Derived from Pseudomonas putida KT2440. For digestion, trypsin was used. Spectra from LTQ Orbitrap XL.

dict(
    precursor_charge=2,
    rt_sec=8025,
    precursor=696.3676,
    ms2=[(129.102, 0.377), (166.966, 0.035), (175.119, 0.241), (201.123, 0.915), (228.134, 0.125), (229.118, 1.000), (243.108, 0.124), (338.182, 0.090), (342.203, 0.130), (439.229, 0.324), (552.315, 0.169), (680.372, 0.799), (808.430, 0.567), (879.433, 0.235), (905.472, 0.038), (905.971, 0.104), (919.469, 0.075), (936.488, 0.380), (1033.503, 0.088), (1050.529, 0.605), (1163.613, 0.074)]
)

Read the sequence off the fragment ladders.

The 2+ precursor at m/z 696.3676 corresponds to a neutral mass of 1390.721 Da.

We read the y series from the C-terminus, starting from water plus a proton (19.018):
y1 175.119: +156.101 = R
y2 338.182: +163.063 = Y
y3 439.229: +101.047 = T
y4 552.315: +113.086 = L/I
y ion 680.372: +128.057 = a gap (could be Q, or A + G, in either order)
y ion 808.430: +128.058 = Q
y ion 936.488: +128.058 = Q
y ion 1050.529: +114.041 = N
y ion 1163.613: +113.084 = L/I
Subtracting the last y ion from MH+: 228.11 = a gap (could be D + L/I, or E + V, in either order)

b series read N-terminus first; origin at a proton (1.007):
b2 229.118: +228.111 = a gap (could be D + L/I, or E + V, or M + P, in either order)
b3 342.203: +113.085 = L/I

What the steps support is <gap 228.111>LNQQ<gap 128.057>LTYR; they leave the rest open. L = Leu or Ile.

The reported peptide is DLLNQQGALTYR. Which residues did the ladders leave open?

DL weighs 228.111, for the gap of 228.111.
GA weighs 128.059, for the gap of 128.057.
The whole peptide comes to 1390.720 Da, against 1390.721 measured.

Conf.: confident
Annotation: {"175.119": "y1 +R", "338.182": "y2 +Y", "439.229": "y3 +T", "552.315": "y4 +L", "680.372": "y6 +GA", "808.430": "y7 +Q", "936.488": "y8 +Q", "1050.529": "y9 +N", "1163.613": "y10 +L", "229.118": "b2 +DL", "342.203": "b3 +L", "919.469": "y8-NH3", "1033.503": "y9-NH3", "201.123": "a2", "228.134": "internal LN", "243.108": "internal NQ"}